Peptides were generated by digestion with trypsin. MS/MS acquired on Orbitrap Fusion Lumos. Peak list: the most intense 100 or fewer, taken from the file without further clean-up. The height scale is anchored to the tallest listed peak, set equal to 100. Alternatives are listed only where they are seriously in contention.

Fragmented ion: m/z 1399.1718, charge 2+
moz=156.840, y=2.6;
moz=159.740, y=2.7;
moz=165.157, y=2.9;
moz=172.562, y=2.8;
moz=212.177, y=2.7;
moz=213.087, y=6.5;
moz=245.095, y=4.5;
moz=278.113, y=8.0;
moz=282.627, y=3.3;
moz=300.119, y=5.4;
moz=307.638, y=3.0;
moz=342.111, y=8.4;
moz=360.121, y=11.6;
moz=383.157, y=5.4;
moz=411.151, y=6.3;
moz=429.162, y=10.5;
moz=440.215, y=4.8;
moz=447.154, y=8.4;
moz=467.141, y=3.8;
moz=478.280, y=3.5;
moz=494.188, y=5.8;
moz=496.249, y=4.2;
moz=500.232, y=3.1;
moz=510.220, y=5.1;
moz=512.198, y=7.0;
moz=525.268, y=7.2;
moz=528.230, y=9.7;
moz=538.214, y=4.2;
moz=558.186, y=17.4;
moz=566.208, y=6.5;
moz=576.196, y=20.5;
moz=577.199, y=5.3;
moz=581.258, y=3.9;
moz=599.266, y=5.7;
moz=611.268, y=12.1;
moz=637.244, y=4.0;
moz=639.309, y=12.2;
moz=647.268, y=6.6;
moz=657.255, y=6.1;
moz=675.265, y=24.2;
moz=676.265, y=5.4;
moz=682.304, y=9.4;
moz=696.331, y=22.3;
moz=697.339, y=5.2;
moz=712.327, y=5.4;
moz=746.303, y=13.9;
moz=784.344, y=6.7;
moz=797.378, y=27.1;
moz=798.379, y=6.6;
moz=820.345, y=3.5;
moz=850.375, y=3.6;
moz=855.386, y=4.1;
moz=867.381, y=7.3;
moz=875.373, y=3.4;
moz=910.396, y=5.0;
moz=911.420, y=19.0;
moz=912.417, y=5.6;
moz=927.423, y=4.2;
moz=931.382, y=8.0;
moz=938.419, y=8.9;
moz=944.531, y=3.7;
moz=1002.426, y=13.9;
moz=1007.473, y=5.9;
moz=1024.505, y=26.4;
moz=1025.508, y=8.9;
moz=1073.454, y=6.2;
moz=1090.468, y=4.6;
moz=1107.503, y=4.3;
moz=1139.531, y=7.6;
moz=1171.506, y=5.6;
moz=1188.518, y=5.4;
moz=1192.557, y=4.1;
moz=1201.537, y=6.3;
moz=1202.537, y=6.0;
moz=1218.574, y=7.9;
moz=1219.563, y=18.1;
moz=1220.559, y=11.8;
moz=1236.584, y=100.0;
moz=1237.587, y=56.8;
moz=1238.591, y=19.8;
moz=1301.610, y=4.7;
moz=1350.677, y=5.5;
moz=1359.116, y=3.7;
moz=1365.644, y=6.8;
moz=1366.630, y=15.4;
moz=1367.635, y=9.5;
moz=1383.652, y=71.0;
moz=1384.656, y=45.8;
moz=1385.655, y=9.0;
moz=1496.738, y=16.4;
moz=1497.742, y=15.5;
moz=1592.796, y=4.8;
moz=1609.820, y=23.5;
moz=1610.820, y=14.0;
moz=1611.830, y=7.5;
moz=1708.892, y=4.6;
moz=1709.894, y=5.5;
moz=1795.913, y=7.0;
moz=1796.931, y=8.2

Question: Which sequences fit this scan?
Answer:
1) M[+15.9949]PDSEVAGQASVLIFPDLNTGNNTYK 99%

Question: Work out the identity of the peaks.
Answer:
- 525.268: y4
- 639.309: y5
- 696.331: y6
- 797.378: y7
- 911.420: y8
- 1024.505: y9
- 1139.531: y10
- 1236.584: y11
- 1383.652: y12
- 1496.738: y13
- 1609.820: y14
- 1708.892: y15
- 1795.913: y16
- 245.095: b2
- 360.121: b3
- 447.154: b4
- 576.196: b5
- 675.265: b6
- 746.303: b7
- 931.382: b9
- 1002.426: b10
- 1188.518: b12
- 1301.610: b13
- 1007.473: y9-NH3
- 1218.574: y11-H2O
- 1219.563: y11-NH3
- 1365.644: y12-H2O
- 1366.630: y12-NH3
- 1592.796: y14-NH3
- 342.111: b3-H2O
- 383.157: b4-CH4SO
- 512.198: b5-CH4SO
- 558.186: b5-H2O
- 611.268: b6-CH4SO
- 657.255: b6-H2O
- 682.304: b7-CH4SO
- 867.381: b9-CH4SO
- 938.419: b10-CH4SO
- 647.268: a6
- 213.087: internal-PD
- 300.119: internal-PDS
- 429.162: internal-PDSE
- 440.215: internal-PDLN
- 528.230: internal-PDSEV
- 599.266: internal-PDSEVA
- 577.199: b5 iso1
- 676.265: b6 iso1
- 697.339: y6 iso1
- 798.379: y7 iso1
- 912.417: y8 iso1
- 1025.508: y9 iso1
- 1220.559: y11-NH3 iso1
- 1237.587: y11 iso1
- 1238.591: y11 iso2
- 1367.635: y12-NH3 iso1
- 1384.656: y12 iso1
- 1385.655: y12 iso2
- 1497.742: y13 iso1
- 1610.820: y14 iso1
- 1611.830: y14 iso2
- 1709.894: y15 iso1
- 1796.931: y16 iso1

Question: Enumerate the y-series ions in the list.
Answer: y4, y5, y6, y7, y8, y9, y10, y11, y12, y13, y14, y15 and y16.

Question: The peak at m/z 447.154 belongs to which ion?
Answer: The peak at m/z 447.154 belongs to b4, i.e. the first 4 residues (MPDS), charge 1+.

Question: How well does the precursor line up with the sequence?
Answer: The calculated m/z comes out at 1399.1711, for an error of +0.5 ppm.

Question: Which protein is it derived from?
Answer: Phosphate acetyltransferase (Fjoh_3529, A5FE25), residues 624 to 649.